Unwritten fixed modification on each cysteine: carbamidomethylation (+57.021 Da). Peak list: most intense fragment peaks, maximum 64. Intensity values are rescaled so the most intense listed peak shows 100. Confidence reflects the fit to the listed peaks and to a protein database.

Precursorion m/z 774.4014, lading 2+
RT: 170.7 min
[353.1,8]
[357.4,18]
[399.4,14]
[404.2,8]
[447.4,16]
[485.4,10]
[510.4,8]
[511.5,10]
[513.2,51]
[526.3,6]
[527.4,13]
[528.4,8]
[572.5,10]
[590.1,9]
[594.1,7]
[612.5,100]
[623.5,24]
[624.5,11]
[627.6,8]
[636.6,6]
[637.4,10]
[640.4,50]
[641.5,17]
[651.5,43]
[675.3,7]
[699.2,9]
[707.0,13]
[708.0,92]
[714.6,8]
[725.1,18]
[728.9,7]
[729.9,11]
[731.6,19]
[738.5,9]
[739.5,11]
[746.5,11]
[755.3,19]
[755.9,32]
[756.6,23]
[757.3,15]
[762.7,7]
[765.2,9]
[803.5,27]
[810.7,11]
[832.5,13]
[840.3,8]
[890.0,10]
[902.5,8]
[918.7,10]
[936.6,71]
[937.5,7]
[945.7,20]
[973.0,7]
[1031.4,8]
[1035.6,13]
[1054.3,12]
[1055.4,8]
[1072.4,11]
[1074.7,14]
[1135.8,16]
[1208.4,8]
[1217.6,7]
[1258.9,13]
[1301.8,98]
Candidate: (carb)-IDQLVYGLENIID
Confidence in the match: 90%
PTMs: carbamylation on the N-terminus | Elemental formula: C69H110N16O24 | Theoretical neutral mass: 1546.7879 Da | Precursor error: +0.2 ppm | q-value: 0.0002 | Source protein: 4-hydroxy-tetrahydrodipicolinate reductase (dapB, P42976) | Residues: 255-267 | Observed mass: 1546.788 Da | Order taken from the database: I1-L4, Y6-G7, N10-I11, I12-D13
Matched peaks: 612.5 is b(5), 1301.8 is b(11), 936.6 is y(8), 513.2 is b(4), 945.7 is b(8), 1074.7 is b(9), 1035.6 is y(9), 832.5 is b(7), 485.4 is a(4), 937.5 is y(8)+i

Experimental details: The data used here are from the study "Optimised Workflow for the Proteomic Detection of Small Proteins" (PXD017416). Species of origin: Bacillus subtilis subsp. subtilis str. 168. Sample conditions: strain: 168 trp+; material: cells; extract: Lys-C digest; method: LTQ Orbitrap Elite, CID. Fragmentation method: CID. Fragment tolerance: 0.5 m/z.